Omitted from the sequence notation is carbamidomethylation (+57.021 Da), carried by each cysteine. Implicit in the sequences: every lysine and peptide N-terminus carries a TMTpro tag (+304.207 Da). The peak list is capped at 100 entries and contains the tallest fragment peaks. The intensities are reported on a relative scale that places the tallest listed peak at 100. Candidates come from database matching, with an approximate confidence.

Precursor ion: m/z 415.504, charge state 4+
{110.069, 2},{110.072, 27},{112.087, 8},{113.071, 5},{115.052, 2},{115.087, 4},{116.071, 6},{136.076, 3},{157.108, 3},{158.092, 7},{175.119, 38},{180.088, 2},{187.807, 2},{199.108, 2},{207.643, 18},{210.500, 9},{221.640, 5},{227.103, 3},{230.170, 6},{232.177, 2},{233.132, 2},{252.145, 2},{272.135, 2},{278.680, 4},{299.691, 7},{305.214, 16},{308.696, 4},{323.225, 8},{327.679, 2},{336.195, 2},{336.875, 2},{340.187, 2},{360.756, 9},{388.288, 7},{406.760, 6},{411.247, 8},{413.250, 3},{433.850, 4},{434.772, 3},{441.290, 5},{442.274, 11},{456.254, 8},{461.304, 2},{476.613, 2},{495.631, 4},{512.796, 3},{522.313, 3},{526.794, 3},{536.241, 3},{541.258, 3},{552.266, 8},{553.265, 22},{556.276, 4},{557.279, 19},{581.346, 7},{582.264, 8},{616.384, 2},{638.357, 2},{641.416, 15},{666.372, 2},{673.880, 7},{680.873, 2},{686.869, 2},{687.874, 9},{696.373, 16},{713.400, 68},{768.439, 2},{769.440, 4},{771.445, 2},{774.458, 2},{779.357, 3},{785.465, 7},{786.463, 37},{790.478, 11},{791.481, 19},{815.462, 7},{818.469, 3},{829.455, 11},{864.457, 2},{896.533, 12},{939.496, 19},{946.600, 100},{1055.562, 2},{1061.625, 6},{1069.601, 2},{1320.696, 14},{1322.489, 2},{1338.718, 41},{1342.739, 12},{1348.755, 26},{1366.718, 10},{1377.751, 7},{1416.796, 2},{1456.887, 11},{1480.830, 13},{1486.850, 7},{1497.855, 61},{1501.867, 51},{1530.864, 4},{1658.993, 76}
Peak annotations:
m/z 175.119: y1
m/z 360.756: y3^2
m/z 946.600: y5
m/z 1061.625: y6
m/z 442.274: b1
m/z 221.640: b1^2
m/z 299.691: b2^2
m/z 713.400: b3
m/z 939.496: b5
m/z 526.794: b6^2
m/z 495.631: b7^3
m/z 157.108: y1-H2O
m/z 158.092: y1-NH3
m/z 522.313: y6-H2O^2
m/z 581.346: b2-NH3
m/z 696.373: b3-NH3
m/z 411.247: p-NH3^4
m/z 1658.993: p
m/z 340.187: int. PEL
m/z 110.072: immonium H
m/z 112.087: immonium R-NH3
m/z 305.214: cleaved tag
Sequences that fit: {"HRDPELKR": "99%"}
Molecular formula: C60[13C]14H125N19[15N]4O19 | Calculated mass: 1657.9873 Da | Bond coverage: 6 of 7 | Precursor neutral mass: 1657.987 Da

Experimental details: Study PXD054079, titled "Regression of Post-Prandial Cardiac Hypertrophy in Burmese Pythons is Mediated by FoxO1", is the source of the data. Sample source (organism): Python bivittatus. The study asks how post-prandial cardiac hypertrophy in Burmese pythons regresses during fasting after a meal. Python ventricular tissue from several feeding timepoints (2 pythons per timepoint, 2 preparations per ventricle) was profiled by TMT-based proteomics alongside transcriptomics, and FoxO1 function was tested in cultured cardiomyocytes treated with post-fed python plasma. Sample details: material: heart ventricle tissue; mixed: pooled feeding timepoints (TMT multiplex). Protein cleavage by trypsin. Instrument for these spectra: Q Exactive HF-X. Fragments with a clear isotope pattern were recalculated as singly charged ions.